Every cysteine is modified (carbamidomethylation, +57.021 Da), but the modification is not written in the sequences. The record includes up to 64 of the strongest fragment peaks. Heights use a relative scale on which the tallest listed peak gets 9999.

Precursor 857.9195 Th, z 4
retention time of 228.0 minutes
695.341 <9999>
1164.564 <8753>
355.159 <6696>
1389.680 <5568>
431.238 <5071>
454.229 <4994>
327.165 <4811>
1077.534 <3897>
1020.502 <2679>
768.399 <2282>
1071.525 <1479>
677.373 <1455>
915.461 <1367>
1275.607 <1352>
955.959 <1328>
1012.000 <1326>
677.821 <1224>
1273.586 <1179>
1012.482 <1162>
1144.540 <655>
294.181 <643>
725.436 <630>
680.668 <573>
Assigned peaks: y2 294.181 | y3 431.238 | y5 677.373 | y8 1020.502 | y9 1077.534 | y10 1164.564 | y12 1389.680 | y12^2+ 695.341 | b4 355.159 | b5 454.229 | b7 768.399 | b8 915.461 | b10 1144.540 | b11 1273.586 | b18^3+ 680.668 | y11-NH3 1275.607 | b9-NH3 1012.482 | a4 327.165
Possible identities:
1. [-17.0265]-QSGVVKWFNDEKGYGFITPQSGDDLFVHFK (0.90)
Calculated mass: 3427.6513 Da; Precursor error: -0.7 ppm; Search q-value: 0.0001; Organism: Pseudomonas putida; Measured neutral mass: 3427.649 Da

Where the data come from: The sample material stems from Pseudomonas putida KT2440. Proteins were proteolysed with trypsin. Acquisition was done on LTQ Orbitrap XL.